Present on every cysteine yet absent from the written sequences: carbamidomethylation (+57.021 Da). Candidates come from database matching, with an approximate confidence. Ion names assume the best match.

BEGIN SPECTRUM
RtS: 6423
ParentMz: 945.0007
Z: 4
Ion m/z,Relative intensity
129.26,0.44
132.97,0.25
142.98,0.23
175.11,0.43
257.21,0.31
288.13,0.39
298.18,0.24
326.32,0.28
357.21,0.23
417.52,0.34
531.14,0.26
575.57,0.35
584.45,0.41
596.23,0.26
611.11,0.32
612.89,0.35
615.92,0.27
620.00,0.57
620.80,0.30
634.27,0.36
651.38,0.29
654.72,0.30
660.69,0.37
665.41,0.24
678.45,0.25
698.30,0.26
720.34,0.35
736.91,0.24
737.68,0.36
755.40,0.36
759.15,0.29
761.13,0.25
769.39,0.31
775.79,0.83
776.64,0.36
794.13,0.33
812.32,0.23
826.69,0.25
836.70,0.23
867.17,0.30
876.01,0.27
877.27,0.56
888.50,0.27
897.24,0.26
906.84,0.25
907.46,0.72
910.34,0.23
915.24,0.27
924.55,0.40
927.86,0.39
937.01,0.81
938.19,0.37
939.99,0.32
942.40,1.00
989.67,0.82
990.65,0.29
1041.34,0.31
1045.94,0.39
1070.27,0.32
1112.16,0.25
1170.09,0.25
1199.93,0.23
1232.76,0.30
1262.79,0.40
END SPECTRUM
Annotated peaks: 175.11 = y1; 288.13 = y2; 417.52 = y3; 660.69 = y6; 888.50 = y8; 989.67 = y9; 1262.79 = y11; 584.45 = b13++; 620.00 = b14++; 698.30 = b16++; 812.32 = b18++; 876.01 = b19++; 867.17 = b19-H2O++; 1199.93 = b25-H2O++; 990.65 = y9 isotope
Best hit: KTGPGLVTAGDIGAVGDIQILNPDLVICTLDDGAEIR
Match probability: 0.90
Other candidates: n/a
Modified residues: only the fixed ones
Elemental formula: C163H274N44O56S
Calculated mass: 3775.9666 Da
Share of listed intensity explained: 25%
Protein match: DNA-directed RNA polymerase subunit alpha (rpoA, B7L0S5)
Location: 108-144
Taxon: Methylorubrum extorquens
Precursor neutral mass: 3775.974 Da
Stretches of unproven order: K1-G13, V15-G16, D17-I18, I20-V26, I27-C28, L30-D31, D32-A34

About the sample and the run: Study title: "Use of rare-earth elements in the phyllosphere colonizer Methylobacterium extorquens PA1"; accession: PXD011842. Sample: Methylorubrum extorquens PA1. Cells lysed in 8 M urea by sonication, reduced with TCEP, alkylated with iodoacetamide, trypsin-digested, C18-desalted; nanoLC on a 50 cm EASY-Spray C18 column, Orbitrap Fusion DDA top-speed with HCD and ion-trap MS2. Recorded for this sample: strain: PA1; material: bacterial cells. Digestion was done with trypsin. Acquisition details: instrument Orbitrap Fusion, fragmentation HCD. Fragment masses are of low resolution, good to about 0.5 m/z.